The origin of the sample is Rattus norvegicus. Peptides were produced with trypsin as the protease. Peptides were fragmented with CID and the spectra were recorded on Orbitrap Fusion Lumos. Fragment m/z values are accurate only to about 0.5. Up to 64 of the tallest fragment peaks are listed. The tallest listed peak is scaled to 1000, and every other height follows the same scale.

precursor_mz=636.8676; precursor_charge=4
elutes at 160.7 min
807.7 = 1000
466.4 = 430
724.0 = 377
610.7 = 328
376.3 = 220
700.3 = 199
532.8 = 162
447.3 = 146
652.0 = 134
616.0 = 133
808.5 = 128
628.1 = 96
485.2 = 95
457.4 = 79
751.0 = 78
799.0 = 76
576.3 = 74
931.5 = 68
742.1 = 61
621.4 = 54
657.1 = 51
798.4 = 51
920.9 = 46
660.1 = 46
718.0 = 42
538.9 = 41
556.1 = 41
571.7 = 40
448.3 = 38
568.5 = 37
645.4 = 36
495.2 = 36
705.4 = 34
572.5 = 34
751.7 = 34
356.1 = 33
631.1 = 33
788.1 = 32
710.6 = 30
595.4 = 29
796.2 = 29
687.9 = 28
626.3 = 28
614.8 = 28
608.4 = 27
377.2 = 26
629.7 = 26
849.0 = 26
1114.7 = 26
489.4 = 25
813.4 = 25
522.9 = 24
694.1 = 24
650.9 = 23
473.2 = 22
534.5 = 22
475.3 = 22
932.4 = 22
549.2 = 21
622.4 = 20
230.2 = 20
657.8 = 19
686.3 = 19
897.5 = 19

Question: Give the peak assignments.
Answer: 376.3 y1, 447.3 y2, 576.3 y3, 705.4 y4, 931.5 y6, 466.4 y6++, 652.0 b8++, 700.3 b9++, 751.0 b10++, 807.7 b11++, 377.2 y1 M+1, 448.3 y2 M+1, 932.4 y6 M+1

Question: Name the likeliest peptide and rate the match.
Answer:
1) (+229.16)-K(+229.16)GESVMVLPTLPEEEAK(+229.16) | 0.99

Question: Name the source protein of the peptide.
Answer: Peroxiredoxin-6 (Prdx6, O35244), residues 183 to 199.

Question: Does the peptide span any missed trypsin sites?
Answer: 1, after K1.

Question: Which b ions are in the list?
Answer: b8, b9, b10 and b11.

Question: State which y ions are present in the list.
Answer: y1, y2, y3, y4 and y6.